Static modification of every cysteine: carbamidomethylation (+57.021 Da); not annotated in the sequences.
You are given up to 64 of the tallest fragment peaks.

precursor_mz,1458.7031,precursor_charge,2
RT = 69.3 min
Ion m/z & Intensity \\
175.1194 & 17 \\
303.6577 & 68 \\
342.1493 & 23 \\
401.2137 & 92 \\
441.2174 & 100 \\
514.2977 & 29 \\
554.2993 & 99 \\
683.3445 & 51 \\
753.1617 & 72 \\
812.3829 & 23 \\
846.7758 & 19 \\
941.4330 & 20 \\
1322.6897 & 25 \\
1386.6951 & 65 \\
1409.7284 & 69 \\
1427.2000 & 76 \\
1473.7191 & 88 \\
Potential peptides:
* [Gln->pyro-Glu]-QMVVLEEEFQNISPEELKM[Oxidation]ELPER (confidence 0.90)
Monoisotopic mass: 2915.3933 Da
Error: -0.6 ppm
Bond coverage: 11 of 23
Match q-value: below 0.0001
Protein: Glia maturation factor gamma (GMFG, O60234)
Location: 41-64
Taxon: Homo sapiens
Neutral mass: 2915.392 Da
Stretches of unproven order: Q1-V3, F9-I12, P14-E20, P22-E23
Ions assigned: y(1) at 175.12 | b(3) at 342.15 | y(3) at 401.21 | b(4) at 441.22 | y(4) at 514.30 | b(5) at 554.30 | b(6) at 683.34 | b(7) at 812.38 | b(8) at 941.43 | y(11)-CH4SO at 1322.69 | y(11) at 1386.70 | y(12)-CH4SO at 1409.73 | y(12) at 1473.72

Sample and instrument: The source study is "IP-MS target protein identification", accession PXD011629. Recorded for this sample: material: SDS-PAGE gel band of immunoprecipitate; treatment: immunoprecipitation with monoclonal antibody; extract: antibody pull-down, in-gel digest. enzyme=trypsin. Fragmentation = HCD.